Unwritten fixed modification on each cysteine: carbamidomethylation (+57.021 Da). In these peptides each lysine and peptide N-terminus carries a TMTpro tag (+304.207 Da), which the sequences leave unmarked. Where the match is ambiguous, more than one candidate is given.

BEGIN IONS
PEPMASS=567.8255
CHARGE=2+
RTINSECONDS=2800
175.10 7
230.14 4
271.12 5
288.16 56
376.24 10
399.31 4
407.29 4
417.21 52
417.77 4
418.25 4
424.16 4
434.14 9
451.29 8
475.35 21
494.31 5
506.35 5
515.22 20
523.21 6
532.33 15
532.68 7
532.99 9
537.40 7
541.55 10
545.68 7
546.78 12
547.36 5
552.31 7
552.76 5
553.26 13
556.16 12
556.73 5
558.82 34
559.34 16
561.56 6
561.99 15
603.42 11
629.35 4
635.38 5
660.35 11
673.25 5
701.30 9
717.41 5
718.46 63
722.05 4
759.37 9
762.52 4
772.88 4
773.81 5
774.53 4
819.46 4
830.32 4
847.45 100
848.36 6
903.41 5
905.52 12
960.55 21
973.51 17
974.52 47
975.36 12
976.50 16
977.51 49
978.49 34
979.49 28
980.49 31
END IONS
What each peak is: 175.10 is y1 +R; 288.16 is y2 +I; 417.21 is y3 +E; 532.33 is y4 +D; 660.35 is y5 +Q; 759.37 is y6 +V; 376.24 is b1 +A; 475.35 is b2 +V; 603.42 is b3 +Q; 718.46 is b4 +D; 847.45 is b5 +E; 960.55 is b6 +I; 271.12 is y2-NH3; 399.31 is y3-H2O; 515.22 is y4-NH3; 701.30 is b4-NH3; 819.46 is a5; 558.82 is prec-H2O++; 848.36 is b5 iso1
Putative peptide: AVQDEIR (0.50) or AVQDELR (0.50)

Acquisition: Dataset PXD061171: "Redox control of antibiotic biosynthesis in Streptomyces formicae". Sample from Streptomyces formicae. The sample: material: whole-cell biomass; medium: SFM agar; time: 5 days growth. Proteins were proteolysed with trypsin. The spectra come from Orbitrap Eclipse, and fragmentation was by CID. The fragment scans are low resolution (about ±0.5 m/z).